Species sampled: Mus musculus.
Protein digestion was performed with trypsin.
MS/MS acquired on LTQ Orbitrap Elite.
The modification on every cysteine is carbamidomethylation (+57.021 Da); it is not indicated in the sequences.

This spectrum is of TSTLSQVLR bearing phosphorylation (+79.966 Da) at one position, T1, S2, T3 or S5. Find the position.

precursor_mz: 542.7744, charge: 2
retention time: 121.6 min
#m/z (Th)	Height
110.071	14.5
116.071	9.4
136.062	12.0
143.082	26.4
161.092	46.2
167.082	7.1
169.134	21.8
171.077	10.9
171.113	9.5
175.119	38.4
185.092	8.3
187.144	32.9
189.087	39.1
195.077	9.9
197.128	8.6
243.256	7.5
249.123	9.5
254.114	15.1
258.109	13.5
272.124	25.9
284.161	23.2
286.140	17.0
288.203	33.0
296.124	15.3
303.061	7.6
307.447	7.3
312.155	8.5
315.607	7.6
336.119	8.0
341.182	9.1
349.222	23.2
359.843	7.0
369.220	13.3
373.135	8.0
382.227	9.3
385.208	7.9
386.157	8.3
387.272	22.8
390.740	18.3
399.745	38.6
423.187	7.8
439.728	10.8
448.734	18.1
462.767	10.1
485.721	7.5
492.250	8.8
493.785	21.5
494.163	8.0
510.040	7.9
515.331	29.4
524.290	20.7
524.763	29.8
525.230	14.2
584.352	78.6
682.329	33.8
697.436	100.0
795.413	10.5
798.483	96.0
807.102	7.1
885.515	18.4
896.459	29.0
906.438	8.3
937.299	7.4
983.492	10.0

The site is S5: TSTLS(+79.97)QVLR. The observation of y5 at 682.329 and y6 at 795.413 is consistent with S5 and inconsistent with T3. The modification must be on S5, not on S2, to fit b2 at 189.087, y5 at 682.329 and y7 at 896.459. A modification at S5 accounts for b2 at 189.087, y5 at 682.329 and y7 at 896.459, whereas one at T1 does not.

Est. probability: 99%
Ion assignments: y1 175.12; y2 288.20; y3 387.27; y4 515.33; y5 682.33; y6 795.41; y7 896.46; y7^2 448.73; y8 983.49; y8^2 492.25; b2 189.09; y5-H3PO4 584.35; y6-H3PO4 697.44; y6-H3PO4^2 349.22; y7-H3PO4 798.48; y7-H3PO4^2 399.75; y7-H2O^2 439.73; y8-H3PO4 885.52; b2-H2O 171.08; b3-H2O 272.12; b4-H2O 385.21; a2 161.09; parent-H3PO4^2 493.79